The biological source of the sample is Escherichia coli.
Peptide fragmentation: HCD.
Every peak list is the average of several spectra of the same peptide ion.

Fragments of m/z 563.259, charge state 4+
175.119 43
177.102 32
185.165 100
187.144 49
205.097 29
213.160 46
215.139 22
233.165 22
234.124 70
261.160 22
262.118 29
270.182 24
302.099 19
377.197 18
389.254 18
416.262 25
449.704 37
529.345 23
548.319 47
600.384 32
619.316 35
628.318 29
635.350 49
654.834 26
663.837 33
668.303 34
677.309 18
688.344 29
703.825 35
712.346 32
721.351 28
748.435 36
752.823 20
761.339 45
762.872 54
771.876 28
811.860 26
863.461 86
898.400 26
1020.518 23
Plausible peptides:
  VLGFITDAGGRTSHT[+79.9663]S[+79.9663]IMAR [long shot, 20%]
  VLGFIT[+79.9663]DAGGRTSHTS[+79.9663]IMAR [long shot, 20%]
  VLGFITDAGGRTS[+79.9663]HTS[+79.9663]IMAR [long shot, 15%]
  VLGFITDAGGRT[+79.9663]SHTS[+79.9663]IMAR [long shot, 10%]
The doubt is over which residue is modified.
Identified fragments for the first candidate: 175.12 -> y(1), 377.20 -> y(3), 213.16 -> b(2), 270.18 -> b(3), 668.30 -> y(12)-H3PO4^2+, 703.83 -> y(13)-H3PO4^2+, 761.34 -> y(14)-H3PO4^2+, 811.86 -> y(15)-H3PO4^2+, 185.17 -> a(2)